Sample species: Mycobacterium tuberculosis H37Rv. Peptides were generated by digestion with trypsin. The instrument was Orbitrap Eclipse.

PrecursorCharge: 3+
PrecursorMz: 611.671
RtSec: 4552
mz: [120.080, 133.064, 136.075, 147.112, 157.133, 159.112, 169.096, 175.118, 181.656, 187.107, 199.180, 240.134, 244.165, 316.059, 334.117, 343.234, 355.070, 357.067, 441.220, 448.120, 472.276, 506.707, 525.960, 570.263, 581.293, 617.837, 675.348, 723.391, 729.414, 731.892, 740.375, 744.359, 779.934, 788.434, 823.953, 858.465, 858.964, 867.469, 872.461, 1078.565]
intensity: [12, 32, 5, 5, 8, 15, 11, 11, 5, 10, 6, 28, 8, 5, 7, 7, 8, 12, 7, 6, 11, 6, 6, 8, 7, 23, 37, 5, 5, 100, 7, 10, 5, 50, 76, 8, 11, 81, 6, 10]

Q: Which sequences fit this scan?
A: VSAILDRPLQAVEHER 99%

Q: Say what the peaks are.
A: 175.118 (y1 +R); 441.220 (y3 +HE); 570.263 (y4 +E); 740.375 (y6 +AV); 1078.565 (y9 +PLQ); 617.837 (y10^2 +R); 675.348 (y11^2 +D); 731.892 (y12^2 +L); 788.434 (y13^2 +I); 525.960 (y13^3); 823.953 (y14^2 +A); 867.469 (y15^2 +S); 187.107 (b2 +VS); 858.465 (y15-H2O^2); 169.096 (b2-H2O); 240.134 (b3-H2O); 159.112 (a2); 858.964 (y15-H2O^2 iso1)